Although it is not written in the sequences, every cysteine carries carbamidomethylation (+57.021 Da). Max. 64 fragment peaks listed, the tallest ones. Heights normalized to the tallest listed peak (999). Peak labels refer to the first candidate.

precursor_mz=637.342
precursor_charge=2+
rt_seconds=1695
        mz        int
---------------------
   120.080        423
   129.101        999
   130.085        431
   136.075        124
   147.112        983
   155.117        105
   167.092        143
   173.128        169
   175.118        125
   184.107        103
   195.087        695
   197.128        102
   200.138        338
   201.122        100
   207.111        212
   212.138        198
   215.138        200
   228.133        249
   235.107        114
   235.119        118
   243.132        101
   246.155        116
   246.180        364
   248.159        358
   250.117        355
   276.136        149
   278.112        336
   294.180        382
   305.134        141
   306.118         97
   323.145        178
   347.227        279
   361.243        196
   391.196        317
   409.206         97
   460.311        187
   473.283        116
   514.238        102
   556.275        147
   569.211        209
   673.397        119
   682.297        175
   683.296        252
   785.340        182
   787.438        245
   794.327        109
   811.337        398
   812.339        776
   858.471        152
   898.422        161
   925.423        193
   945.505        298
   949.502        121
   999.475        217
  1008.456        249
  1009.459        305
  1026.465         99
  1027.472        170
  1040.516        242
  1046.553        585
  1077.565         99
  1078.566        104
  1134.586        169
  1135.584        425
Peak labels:
175.118	y1
200.138	a2
228.133	b2
246.155	y2
473.283	y4
673.397	y6
787.438	y7
858.471	y8
898.422	b9-NH3
945.505	y9
1046.553	y10
Best hit: NLTSANSINIAR (very high, 99%)
Modified residues: none
Molecular formula: C52H92N18O19
Bonds covered: 8 of 11
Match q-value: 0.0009
Taxon: Flavobacterium johnsoniae
Probably co-isolated: HGQMDLEITVK (2+), giving y1 147.112, b2 195.087, y2 246.180, b3 323.145, y3 347.227, y4 460.311, b5 569.211, b6 682.297, b7 811.337

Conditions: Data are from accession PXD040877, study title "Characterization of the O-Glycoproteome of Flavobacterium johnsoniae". The sample was prepared from Flavobacterium johnsoniae UW101. Peptides were produced with trypsin as the protease. Analysis was carried out on Orbitrap Fusion Lumos.